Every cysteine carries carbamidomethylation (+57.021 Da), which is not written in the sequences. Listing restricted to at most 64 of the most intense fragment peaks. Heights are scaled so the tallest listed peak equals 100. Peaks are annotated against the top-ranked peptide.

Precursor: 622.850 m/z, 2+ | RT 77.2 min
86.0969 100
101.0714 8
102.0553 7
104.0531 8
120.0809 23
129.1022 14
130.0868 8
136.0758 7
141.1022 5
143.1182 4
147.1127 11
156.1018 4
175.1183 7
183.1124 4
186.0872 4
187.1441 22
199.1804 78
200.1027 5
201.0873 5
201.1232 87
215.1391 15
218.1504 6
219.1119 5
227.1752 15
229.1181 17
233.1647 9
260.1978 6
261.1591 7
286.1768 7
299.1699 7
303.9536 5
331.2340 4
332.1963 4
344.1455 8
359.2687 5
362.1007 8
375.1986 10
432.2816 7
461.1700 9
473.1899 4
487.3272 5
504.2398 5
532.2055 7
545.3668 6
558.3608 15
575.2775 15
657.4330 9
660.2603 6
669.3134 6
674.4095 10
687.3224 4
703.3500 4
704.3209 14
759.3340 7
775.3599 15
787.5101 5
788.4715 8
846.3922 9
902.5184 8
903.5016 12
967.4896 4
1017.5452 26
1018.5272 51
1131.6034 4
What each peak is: 86.10 immonium L/I | 101.07 immonium Q | 104.05 immonium M | 129.10 y_1-H2O | 130.09 y_1-NH3 | 147.11 y_1 | 199.18 a_2 | 200.10 internal-AQ | 201.12 internal-ID-CO | 227.18 b_2 | 229.12 internal-ID | 260.20 y_2 | 299.17 internal-VAQ | 344.15 internal-IDD | 359.27 y_3 | 362.10 internal-DDM | 461.17 internal-DDMV | 487.33 y_4 | 558.36 y_5 | 657.43 y_6 | 788.47 y_7 | 903.50 y_8 | 967.49 b_9-H2O | 1018.53 y_9 | 1131.60 y_10
Proposed sequence: LIDDMVAQVLK, very high, 99%
Modifications: none; Elemental formula: C55H97N13O17S; Matched intensity: 61%; Cleavages seen: 10 of 10; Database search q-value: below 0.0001; Protein: Isocitrate dehydrogenase [NADP], mitochondrial (Idh2, P54071); Protein positions: 289-299; Observed mass: 1243.685 Da; Stretches of unproven order: none

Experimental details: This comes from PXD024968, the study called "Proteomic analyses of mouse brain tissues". This one is from Mus musculus. Digestion: trypsin. Fragment spectra were generated by HCD and measured on Q Exactive HF.